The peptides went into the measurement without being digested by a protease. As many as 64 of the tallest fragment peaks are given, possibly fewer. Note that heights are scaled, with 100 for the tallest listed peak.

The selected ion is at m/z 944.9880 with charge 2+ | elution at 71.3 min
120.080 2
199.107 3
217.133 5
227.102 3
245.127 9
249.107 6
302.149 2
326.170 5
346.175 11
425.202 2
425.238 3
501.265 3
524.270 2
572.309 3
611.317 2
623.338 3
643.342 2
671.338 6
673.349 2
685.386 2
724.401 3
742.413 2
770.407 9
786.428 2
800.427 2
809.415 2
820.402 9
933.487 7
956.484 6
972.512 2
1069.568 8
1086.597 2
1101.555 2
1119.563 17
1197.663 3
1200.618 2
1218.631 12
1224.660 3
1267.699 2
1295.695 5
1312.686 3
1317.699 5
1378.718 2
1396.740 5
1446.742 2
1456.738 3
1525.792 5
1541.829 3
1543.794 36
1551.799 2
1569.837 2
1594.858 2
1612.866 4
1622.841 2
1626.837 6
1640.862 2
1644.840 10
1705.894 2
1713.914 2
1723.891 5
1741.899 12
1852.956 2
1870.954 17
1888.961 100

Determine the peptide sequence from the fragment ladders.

For precursor m/z 944.9880 and charge 2+: neutral mass 1887.961 Da.

y ions: C-terminus first, starting mass water plus a proton (19.018):
y2 249.107: +230.089 = a mass that would fit E + T, or M + V
y 820.402: +571.295 = residues not identified by this step
y 933.487: +113.085 = L/I
y 1119.563: +186.076 = W
y 1218.631: +99.068 = V
y 1317.699: +99.068 = V
y 1446.742: +129.043 = E
y 1543.794: +97.052 = P
y 1644.840: +101.046 = T
Spacing between the final y ion and MH+: 244.13 = a mass that would fit F + P, or L/I + M

b ions, from the N-terminus, starting at a proton (1.007):
b2 245.127: +244.120 = a mass that would fit F + P, or L/I + M
b3 346.175: +101.048 = T
b 671.338: +325.163 = residues not identified by this step
b 770.407: +99.069 = V
b 956.484: +186.077 = W
b 1069.568: +113.084 = L/I
b 1197.663: +128.095 = K
b 1312.686: +115.023 = D
b 1456.738: +144.052 = a mass that would fit G + S
b 1569.837: +113.099 = L/I
b 1640.862: +71.025 = A
b 1741.899: +101.037 = T
Delta mass, final b ion to full peptide (MH+ minus water): 129.06 = E

So far the sequence reads <244.120>TPEVVWLKD<144.052>LATE, with masses in place of the unread parts. Leu and Ile weigh the same, so both are written L.

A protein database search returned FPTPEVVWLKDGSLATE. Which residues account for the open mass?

244.120 = FP (calculated 244.121)
144.052 = GS (calculated 144.053)
The peptide's calculated mass is 1887.962 Da.

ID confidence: 99%
Fragment assignments:
120.080	Imm-F
199.107	int PT
217.133	a2
227.102	int PE
245.127	b2
249.107	y2
326.170	int PEV
346.175	b3
425.202	int PTPE
425.238	int PEVV
524.270	int PTPEV
611.317	int PEVVW
623.338	int PTPEVV
643.342	a6
671.338	b6
724.401	int PEVVWL
742.413	a7
770.407	b7
820.402	y8
933.487	y9
956.484	b8
1069.568	b9
1101.555	y10-H2O
1119.563	y10
1197.663	b10
1200.618	y11-H2O
1218.631	y11
1312.686	b11
1317.699	y12
1446.742	y13
1456.738	b13
1525.792	y14-H2O
1541.829	a14
1543.794	y14
1569.837	b14
1612.866	a15
1622.841	b15-H2O
1626.837	y15-H2O
1640.862	b15
1644.840	y15
1713.914	a16
1723.891	b16-H2O
1741.899	b16
1888.961	p